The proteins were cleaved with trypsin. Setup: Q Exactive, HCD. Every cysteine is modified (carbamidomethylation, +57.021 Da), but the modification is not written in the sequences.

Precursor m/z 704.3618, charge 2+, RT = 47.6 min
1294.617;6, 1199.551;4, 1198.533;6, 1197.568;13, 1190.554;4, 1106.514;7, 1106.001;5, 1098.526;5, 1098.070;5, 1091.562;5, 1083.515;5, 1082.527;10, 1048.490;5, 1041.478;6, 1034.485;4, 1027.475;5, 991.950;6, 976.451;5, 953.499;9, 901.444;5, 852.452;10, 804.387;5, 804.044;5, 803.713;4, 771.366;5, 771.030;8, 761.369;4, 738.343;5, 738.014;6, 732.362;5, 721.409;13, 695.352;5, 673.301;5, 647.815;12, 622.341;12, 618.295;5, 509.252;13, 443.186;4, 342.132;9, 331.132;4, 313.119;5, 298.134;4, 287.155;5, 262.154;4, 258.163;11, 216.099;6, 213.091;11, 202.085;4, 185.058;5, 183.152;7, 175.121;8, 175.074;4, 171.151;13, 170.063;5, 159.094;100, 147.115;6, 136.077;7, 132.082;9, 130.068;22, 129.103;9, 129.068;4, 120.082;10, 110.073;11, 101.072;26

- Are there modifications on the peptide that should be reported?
  Negative.

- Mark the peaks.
  175.12 = y1+, 509.25 = y4+, 622.34 = y5+, 721.41 = y6+, 852.45 = y7+, 953.50 = y8+, 1197.57 = y10+, 1294.62 = y11+, 647.82 = y11++, 183.15 = a2+, 695.35 = p-H2O++, 342.13 = internal PDE, 443.19 = internal PDET, 136.08 = Imm-Y

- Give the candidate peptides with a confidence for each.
  1. IPDETMVIGNYR (confidence 99%)

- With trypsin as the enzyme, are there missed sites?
  No missed cleavages.

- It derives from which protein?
  Transmembrane emp24 domain-containing protein 4 (TMED4, Q7Z7H5), residues 46 to 57 (not unique: other genes encoding it, 1).

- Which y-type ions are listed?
  y1, y4, y5, y6, y7, y8, y10 and y11.